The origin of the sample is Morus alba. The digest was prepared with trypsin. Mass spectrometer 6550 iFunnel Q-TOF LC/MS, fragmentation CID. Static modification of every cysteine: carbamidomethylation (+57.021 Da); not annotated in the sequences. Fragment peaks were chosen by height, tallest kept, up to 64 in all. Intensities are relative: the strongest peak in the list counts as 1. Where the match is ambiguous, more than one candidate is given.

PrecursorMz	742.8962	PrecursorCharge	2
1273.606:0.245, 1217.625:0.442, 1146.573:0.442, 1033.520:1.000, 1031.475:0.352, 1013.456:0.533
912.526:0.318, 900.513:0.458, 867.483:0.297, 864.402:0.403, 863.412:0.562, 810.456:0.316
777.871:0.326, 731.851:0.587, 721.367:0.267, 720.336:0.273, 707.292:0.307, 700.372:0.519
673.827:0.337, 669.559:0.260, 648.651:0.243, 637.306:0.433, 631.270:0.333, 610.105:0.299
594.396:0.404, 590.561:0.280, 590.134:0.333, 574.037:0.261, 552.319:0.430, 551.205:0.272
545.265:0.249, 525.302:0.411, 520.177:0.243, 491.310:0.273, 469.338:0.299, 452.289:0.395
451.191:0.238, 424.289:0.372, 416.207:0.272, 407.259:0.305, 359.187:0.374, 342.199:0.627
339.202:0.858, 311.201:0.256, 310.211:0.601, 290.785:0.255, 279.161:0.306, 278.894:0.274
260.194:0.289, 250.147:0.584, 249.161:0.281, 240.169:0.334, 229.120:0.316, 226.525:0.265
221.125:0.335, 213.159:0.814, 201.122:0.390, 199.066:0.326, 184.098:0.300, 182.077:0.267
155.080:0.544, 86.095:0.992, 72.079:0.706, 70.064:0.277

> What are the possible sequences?
1. GPLAIGITSGASTPDK | 0.90

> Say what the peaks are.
{"70.064": "imm. P", "86.095": "imm. L/I", "155.080": "b2", "240.169": "a3", "339.202": "b4", "359.187": "y3", "424.289": "a5", "452.289": "b5", "810.456": "b9", "863.412": "y9", "867.483": "b10", "1033.520": "y11", "1146.573": "y12", "1217.625": "y13"}

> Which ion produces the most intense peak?
Peak m/z 1033.520 -> y11: the last 11 residues (GITSGASTPDK), charge 1+.